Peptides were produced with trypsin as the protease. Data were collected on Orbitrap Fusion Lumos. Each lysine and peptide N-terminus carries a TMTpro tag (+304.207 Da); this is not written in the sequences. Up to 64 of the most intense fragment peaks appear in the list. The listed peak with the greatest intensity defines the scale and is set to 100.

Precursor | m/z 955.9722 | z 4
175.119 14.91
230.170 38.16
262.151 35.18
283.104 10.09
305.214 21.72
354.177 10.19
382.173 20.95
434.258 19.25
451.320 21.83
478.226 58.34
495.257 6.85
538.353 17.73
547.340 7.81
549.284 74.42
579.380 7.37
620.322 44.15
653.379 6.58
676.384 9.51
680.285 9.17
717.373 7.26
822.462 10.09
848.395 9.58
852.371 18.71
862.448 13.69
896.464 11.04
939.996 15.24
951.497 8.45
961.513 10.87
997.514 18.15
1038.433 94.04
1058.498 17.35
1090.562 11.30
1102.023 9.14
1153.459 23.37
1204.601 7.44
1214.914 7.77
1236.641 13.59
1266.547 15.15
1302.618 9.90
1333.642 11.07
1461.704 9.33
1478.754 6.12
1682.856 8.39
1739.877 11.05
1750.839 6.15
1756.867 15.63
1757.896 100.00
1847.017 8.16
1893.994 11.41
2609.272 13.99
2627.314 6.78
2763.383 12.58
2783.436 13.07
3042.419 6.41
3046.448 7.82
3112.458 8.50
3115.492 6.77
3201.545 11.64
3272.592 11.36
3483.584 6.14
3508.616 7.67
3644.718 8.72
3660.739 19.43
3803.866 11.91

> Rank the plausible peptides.
EDAPPEDKESESEAKLDGETASDSESR
Assignment confidence: 99%

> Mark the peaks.
175.119	y1
262.151	y2
305.214	intact tag
434.258	b1
478.226	y4
549.284	b2
620.322	b3
680.285	y6
717.373	b4
852.371	y8
1038.433	y10
1058.498	b7
1153.459	y11
1266.547	y12
2763.383	y20
2783.436	b17
3201.545	y24
3272.592	y25

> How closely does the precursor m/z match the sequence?
The computed m/z is 955.9721; the error is therefore +0.1 ppm.

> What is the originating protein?
Phosphatidate cytidylyltransferase 2 (Cds2, Q99L43), residues 11 to 37.